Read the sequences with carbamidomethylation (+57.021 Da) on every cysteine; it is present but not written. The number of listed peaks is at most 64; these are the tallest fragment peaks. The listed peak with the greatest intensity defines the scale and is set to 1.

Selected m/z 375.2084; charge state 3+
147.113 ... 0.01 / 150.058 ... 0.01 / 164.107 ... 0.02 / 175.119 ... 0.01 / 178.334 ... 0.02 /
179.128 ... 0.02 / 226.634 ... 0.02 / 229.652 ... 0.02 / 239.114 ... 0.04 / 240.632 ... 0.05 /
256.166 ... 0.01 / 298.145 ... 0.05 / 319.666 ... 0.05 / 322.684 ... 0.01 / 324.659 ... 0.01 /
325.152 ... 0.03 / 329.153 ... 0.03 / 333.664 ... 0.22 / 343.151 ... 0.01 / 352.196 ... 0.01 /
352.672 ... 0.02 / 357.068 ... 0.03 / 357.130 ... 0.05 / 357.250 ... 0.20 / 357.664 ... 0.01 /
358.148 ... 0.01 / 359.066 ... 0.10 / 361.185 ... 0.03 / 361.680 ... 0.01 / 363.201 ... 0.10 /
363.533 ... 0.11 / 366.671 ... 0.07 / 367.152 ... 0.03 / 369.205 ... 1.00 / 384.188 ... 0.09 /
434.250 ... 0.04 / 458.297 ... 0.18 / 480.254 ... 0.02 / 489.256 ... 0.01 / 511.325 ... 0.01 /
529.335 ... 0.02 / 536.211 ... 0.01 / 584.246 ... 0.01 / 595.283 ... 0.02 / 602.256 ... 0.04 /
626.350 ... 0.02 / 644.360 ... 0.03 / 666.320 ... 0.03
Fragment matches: 147.113 [y1]; 357.250 [y3]; 179.128 [y3^2+]; 458.297 [y4]; 229.652 [y4^2+]; 529.335 [y5]; 644.360 [y6]; 322.684 [y6^2+]; 239.114 [b2]; 352.196 [b3]; 480.254 [b4]; 240.632 [b4^2+]; 595.283 [b5]; 298.145 [b5^2+]; 666.320 [b6]; 333.664 [b6^2+]; 384.188 [b7^2+]; 489.256 [b9^2+]; 511.325 [y5-18]; 256.166 [y5-18^2+]; 626.350 [y6-18]; 434.250 [y8-18^2+]; 324.659 [b6-18^2+]; 325.152 [b6-17^2+]; 369.205 [precursor-18^3+]
Candidate: THLQDATPIK (firm, 99%)
Modifications: none
Formula: C49H82N14O16
Calculated monoisotopic mass: 1122.6033 Da
Share of listed intensity explained: 73%
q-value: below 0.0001
Order not shown by the fragments: T1-H2, P8-I9

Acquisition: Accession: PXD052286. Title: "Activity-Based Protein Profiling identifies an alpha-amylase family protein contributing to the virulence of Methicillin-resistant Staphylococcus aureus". Taxon: Staphylococcus aureus. Enzyme used for proteolysis: trypsin. Tandem mass spectra were obtained on LTQ Orbitrap by means of CID fragmentation.